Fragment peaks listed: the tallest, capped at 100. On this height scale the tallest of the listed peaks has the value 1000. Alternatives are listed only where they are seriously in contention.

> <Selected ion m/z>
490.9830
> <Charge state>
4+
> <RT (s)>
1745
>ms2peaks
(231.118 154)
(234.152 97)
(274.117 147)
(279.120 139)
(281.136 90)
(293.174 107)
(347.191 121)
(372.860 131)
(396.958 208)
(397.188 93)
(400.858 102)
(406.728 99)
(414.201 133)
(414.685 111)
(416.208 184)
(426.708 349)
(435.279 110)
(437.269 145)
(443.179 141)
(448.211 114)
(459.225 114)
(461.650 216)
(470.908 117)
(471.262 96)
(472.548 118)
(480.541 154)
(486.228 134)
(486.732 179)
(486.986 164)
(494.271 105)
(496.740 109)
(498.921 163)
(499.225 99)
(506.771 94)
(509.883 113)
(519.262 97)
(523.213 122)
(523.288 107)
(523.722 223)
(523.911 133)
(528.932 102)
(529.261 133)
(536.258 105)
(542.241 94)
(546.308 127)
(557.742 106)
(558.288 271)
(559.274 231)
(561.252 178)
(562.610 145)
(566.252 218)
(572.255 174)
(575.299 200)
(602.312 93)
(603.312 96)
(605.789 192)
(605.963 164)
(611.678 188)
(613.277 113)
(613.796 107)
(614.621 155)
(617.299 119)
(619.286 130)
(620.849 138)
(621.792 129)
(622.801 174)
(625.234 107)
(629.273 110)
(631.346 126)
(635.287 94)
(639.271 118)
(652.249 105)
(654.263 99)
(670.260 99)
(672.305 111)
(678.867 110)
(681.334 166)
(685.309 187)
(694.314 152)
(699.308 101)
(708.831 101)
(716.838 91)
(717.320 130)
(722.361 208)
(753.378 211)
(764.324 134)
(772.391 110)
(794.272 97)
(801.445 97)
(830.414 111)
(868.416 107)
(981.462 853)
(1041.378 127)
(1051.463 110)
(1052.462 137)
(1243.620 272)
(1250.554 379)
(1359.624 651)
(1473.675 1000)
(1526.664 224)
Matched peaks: 435.279 -> y3; 830.414 -> y6; 558.288 -> y8++; 622.801 -> y9++; 1359.624 -> y10; 1473.675 -> y11; 617.299 -> y14+++; 717.320 -> b6; 566.252 -> b9++; 699.308 -> b11++; 1526.664 -> b12; 546.308 -> y4-H2O; 613.796 -> y9-H2O++; 414.685 -> b7-H2O++; 557.742 -> b9-NH3++; 1250.554 -> b10-H2O; 486.732 -> precursor-NH3++++; 486.986 -> precursor-NH3++++ 13C
First choice: (-17.03)-QFTKNDEERHEEFIR (0.99)
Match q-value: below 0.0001; Taxon: Chryseobacterium nematophagum; Order not fixed by the main ion series: F2-K4, E8-R9, H10-E11, F13-R15

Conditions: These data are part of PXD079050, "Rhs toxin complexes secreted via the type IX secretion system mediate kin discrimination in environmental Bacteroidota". The sample was obtained from Chryseobacterium nematophagum. Conditions of this sample: material: culture supernatant (secreted proteins); genotype: wild type; time: overnight culture; extract: TCA precipitation. The sample was digested using trypsin. Instrument used: timsTOF HT.